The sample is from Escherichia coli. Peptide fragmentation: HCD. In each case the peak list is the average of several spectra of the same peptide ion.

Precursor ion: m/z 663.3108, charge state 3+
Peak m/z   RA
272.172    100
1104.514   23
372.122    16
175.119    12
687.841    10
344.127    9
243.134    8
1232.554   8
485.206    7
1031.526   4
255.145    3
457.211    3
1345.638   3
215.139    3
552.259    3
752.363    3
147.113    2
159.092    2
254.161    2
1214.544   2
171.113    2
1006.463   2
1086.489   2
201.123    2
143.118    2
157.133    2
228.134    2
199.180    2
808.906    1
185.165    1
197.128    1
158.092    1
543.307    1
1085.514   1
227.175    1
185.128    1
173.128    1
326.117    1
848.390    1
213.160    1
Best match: C[Pyro-carbamidomethyl]DILEPGTLQGYDRDPR
ID confidence: 0.90
Monoisotopic mass: 1986.9105 Da
Share of listed intensity explained: 73%
Bond coverage: 6 of 16
Species: Escherichia coli
Residues whose order the peaks leave open: C1-I3, P6-L9, Q10-D15
Peak labels: y_1-NH3 158.092, y_1 175.119, int TL-H2O 197.128, int IL-CO 199.180, int TL 215.139, int IL 227.175, int LE 243.134, y_2-H2O 254.161, y_2-NH3 255.145, y_2 272.172, a_3 344.127, b_3 372.122, a_4 457.211, b_4 485.206, y_12++ 687.841, y_13++ 752.363, y_14++ 808.906, y_8 1006.463